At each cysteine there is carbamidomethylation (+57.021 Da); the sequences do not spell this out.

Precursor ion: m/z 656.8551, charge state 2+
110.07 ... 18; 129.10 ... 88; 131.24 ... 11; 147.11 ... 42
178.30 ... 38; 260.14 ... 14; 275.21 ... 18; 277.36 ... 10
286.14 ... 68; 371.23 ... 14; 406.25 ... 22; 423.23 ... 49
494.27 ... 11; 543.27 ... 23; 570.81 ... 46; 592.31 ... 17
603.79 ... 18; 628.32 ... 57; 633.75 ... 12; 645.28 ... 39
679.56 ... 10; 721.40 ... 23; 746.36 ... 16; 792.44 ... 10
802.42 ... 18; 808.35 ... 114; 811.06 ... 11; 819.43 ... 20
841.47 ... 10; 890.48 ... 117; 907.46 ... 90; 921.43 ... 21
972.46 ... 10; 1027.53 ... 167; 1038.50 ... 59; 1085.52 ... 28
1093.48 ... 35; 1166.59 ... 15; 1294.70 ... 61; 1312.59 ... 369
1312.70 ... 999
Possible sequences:
- ATLHAQVADMKK 0.99
PTMs: none; Formula: C56H97N17O17S; Monoisotopic mass: 1311.6969 Da; Bond coverage: 9 of 11; Species: Homo sapiens; Observed mass: 1311.696 Da; Order taken from the database: A1-T2, Q6-V7
Peak assignments: [(147.11, "y1"), (275.21, "y2"), (406.25, "y3"), (592.31, "y5"), (819.43, "y7"), (890.48, "y8"), (1027.53, "y9"), (570.81, "y10++"), (423.23, "b4"), (494.27, "b5"), (721.40, "b7"), (792.44, "b8"), (907.46, "b9"), (1038.50, "b10"), (129.10, "y1-H2O"), (802.42, "y7-NH3"), (1312.70, "prec"), (286.14, "internal VAD"), (110.07, "imm. H")]

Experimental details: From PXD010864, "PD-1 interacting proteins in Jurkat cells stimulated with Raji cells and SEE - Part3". The sample under study is from Homo sapiens. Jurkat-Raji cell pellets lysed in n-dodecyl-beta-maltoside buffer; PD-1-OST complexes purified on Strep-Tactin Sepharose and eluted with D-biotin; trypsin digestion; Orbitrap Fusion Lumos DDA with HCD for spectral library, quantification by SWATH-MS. Recorded for this sample: strain: Jurkat T cells with Raji B cells; material: cell lysate; extract: Strep-Tactin affinity purification of PD-1 complexes. The enzyme used for digestion was trypsin. Measured on Orbitrap Fusion Lumos. Fragment peaks have been charge-reduced to 1+ wherever their charge could be determined.